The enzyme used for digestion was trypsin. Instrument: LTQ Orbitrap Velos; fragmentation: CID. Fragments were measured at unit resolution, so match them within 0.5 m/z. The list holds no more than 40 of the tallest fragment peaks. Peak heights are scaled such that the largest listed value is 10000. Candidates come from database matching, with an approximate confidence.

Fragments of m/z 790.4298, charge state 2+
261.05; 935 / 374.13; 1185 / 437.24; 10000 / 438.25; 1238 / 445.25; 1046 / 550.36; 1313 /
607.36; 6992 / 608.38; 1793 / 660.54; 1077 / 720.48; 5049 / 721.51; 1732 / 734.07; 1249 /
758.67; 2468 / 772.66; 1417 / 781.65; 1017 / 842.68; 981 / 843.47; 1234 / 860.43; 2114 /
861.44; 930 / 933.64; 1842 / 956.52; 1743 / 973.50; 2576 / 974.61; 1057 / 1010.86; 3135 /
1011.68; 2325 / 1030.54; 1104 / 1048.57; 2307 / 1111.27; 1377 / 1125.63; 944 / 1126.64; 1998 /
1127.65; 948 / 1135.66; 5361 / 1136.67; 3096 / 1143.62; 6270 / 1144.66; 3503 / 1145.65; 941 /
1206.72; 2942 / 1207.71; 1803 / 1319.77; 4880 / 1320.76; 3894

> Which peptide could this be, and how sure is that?
- IM[+15.9949]LASDNVLGIYVR	0.99

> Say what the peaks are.
437.24 = y3+; 550.36 = y4+; 607.36 = y5+; 720.48 = y6+; 933.64 = y8+; 1048.57 = y9+; 1135.66 = y10+; 1206.72 = y11+; 1319.77 = y12+; 660.54 = y12++; 734.07 = y13++; 261.05 = b2+; 374.13 = b3+; 445.25 = b4+; 860.43 = b8+; 973.50 = b9+; 1030.54 = b10+; 1143.62 = b11+; 843.47 = b8-NH3+; 956.52 = b9-NH3+; 1125.63 = b11-H2O+; 1126.64 = b11-NH3+; 781.65 = p-H2O++; 438.25 = y3+ isotope; 608.38 = y5+ isotope; 721.51 = y6+ isotope; 861.44 = b8+ isotope; 974.61 = b9+ isotope; 1127.65 = b11-NH3+ isotope; 1136.67 = y10+ isotope; 1144.66 = b11+ isotope; 1207.71 = y11+ isotope; 1320.76 = y12+ isotope

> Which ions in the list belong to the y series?
y3, y4, y5, y6, y8, y9, y10, y11, y12 and y13.

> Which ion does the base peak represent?
The signal at m/z 437.24 corresponds to y3+, namely the last 3 residues (YVR), charge 1+.

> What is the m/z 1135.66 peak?
That peak, m/z 1135.66, is y10+: the last 10 residues (SDNVLGIYVR), charge 1+.